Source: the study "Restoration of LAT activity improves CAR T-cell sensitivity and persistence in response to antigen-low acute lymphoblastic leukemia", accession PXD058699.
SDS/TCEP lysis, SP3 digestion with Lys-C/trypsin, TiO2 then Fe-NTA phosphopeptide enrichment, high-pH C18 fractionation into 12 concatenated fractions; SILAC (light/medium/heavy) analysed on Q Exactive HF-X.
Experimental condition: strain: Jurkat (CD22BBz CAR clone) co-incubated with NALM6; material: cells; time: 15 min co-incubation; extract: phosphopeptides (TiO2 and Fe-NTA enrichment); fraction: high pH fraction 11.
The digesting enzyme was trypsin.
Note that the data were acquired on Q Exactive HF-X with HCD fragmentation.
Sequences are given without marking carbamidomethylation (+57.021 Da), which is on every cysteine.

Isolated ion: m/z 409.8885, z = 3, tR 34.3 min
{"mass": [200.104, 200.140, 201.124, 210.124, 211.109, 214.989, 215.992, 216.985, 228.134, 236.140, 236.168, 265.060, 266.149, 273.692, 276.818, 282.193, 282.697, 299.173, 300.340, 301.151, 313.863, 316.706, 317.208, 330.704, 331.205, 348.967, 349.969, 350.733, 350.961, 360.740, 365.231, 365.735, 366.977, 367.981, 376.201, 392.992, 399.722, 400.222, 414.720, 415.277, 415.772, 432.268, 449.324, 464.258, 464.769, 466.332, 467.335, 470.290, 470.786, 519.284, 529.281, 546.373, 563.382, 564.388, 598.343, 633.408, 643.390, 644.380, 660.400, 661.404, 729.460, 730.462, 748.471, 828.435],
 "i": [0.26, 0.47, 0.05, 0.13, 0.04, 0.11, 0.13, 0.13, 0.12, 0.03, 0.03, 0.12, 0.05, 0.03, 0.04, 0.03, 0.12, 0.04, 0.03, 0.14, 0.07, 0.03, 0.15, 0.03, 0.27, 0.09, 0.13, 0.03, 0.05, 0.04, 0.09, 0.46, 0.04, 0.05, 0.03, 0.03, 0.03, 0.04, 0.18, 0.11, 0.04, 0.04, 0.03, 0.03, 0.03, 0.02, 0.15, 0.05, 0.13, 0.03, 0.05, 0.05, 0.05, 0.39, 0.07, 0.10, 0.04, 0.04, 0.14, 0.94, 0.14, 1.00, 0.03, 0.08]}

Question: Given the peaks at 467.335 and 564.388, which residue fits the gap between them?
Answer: They sit 97.053 apart, and that matches proline (P) (residue mass 97.053).

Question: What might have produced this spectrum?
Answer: TAQVPS(+79.97)PPR(+6.02)GK(+4.03) (0.99)

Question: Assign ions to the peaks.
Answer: y4+ (467.34), y5+ (564.39), y5++ (282.70), y7+ (828.44), y7++ (414.72), y8++ (464.26), b3+ (301.15), b4+ (400.22), y4-H2O+ (449.32), y6-H3PO4+ (633.41), y6-H3PO4++ (317.21), y7-H3PO4+ (730.46), y7-H3PO4++ (365.74), y9-H2O++ (519.28), internal-AQV (299.17)

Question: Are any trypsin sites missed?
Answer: No, none.

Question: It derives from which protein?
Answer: Apoptotic chromatin condensation inducer in the nucleus (ACIN1, Q9UKV3), residues 999 to 1009.

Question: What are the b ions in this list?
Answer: b3 and b4.